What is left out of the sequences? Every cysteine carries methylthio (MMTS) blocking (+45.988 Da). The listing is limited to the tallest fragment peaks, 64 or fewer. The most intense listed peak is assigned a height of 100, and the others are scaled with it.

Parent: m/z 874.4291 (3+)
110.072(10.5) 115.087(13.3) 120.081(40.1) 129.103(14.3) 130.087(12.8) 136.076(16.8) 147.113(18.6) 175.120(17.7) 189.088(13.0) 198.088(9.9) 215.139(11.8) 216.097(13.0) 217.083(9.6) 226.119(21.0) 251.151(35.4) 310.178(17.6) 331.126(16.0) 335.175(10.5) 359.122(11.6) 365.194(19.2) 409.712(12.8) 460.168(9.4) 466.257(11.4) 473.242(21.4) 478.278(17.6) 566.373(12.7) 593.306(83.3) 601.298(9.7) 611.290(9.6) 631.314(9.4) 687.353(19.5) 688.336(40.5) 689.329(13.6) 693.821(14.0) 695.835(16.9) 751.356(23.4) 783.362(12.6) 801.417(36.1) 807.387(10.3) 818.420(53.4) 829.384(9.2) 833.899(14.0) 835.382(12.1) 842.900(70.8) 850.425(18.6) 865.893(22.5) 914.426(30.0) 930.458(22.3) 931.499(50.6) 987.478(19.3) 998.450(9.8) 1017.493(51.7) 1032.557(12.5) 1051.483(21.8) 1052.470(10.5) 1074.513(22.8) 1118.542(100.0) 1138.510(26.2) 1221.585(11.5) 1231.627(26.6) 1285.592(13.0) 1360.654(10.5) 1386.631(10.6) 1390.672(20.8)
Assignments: 110.07 [H immonium] | 129.10 [y1-H2O] | 130.09 [y1-NH3] | 136.08 [Y immonium] | 147.11 [y1] | 189.09 [internal TS] | 198.09 [internal TN-H2O] | 215.14 [internal LT] | 216.10 [internal TN] | 217.08 [internal SE] | 226.12 [internal PQ] | 251.15 [b2] | 310.18 [y2] | 331.13 [internal TND] | 359.12 [internal NDE] | 365.19 [b3] | 409.71 [b7++] | 460.17 [internal TNDE] | 466.26 [b8++] | 473.24 [y3] | 478.28 [b4] | 593.31 [b5] | 601.30 [y4] | 631.31 [b11++] | 688.34 [y5] | 695.84 [b12++] | 801.42 [y6] | 818.42 [b7] | 930.46 [y7] | 931.50 [b8] | 1017.49 [y8] | 1032.56 [b9] | 1118.54 [y9] | 1231.63 [y10] | 1390.67 [b12]
Match: LHNIDPQLTNDEITSELSQYYK, probability 0.99
Mods: none; Molecular formula: C115H177N29O41; Calculated mass: 2620.2657 Da; Intensity explained: 62%; Cleavages seen: 18 of 21; Protein: Small ribosomal subunit protein uS9m (MRPS9, P38120); Location: 113-134

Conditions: Material from Saccharomyces cerevisiae was analysed. Conditions of this sample: material: mitochondria; method: Orbitrap Exploris 480, DDA positive mode. Protease: trypsin.